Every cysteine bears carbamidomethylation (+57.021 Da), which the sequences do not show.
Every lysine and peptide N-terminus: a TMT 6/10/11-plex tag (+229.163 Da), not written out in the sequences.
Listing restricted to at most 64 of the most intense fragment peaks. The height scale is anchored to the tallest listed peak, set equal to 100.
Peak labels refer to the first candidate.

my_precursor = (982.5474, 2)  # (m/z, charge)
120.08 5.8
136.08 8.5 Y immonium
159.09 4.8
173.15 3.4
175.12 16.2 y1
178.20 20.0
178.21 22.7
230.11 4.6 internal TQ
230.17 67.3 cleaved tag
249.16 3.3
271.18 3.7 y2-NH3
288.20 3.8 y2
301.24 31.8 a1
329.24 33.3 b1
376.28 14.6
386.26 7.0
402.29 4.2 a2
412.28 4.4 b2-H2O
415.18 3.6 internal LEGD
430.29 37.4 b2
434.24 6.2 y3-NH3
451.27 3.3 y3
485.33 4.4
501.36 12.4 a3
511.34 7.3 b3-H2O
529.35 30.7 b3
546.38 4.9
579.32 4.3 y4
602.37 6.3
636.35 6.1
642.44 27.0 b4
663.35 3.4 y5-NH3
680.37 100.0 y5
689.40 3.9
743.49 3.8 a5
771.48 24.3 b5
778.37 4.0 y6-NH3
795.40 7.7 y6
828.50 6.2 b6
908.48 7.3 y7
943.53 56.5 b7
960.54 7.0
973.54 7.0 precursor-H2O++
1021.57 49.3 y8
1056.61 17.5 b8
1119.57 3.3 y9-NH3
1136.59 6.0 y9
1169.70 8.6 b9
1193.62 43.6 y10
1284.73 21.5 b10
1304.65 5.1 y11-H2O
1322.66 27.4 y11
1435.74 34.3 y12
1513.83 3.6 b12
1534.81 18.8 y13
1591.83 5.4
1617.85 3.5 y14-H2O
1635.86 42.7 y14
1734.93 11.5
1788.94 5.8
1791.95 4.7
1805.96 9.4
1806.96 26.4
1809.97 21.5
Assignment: VTVLEGDILDTQYLR, near certain
Modifications: only the fixed ones; Calculated mass: 1963.0829 Da; Intensity explained: 80%; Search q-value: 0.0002; Precursor neutral mass: 1963.080 Da; Residues whose order the peaks leave open: none

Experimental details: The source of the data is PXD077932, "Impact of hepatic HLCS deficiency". The sample was prepared from Mus musculus. Sample details: run type: fraction series; material: liver; genotype: Hlcs floxed; time: 24 h fasted; tmt mix: eGFP-injected control and iCre-injected Hlcs liver knockout; fraction: 2. Digestion of the proteins employed trypsin. Spectra were acquired by HCD fragmentation; the instrument was Orbitrap Fusion Lumos.